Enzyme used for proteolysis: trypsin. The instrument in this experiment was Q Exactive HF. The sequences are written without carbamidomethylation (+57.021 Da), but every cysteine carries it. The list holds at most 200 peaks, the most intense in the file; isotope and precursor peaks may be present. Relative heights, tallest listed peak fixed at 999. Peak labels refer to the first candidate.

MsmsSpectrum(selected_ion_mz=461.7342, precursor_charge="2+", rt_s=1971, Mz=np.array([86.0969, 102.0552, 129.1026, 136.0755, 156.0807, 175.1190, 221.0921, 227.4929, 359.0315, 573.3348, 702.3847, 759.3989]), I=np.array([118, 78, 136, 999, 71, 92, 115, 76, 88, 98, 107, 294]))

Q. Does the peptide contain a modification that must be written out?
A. Negative.

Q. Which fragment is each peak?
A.
  175.1190 y1
  573.3348 y5
  702.3847 y6
  759.3989 y7
  221.0921 b2
  86.0969 L/I immonium
  102.0552 E immonium
  136.0755 Y immonium

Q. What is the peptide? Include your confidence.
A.
1. YGEGEIVR, almost certain, 99%

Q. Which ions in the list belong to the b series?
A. b2.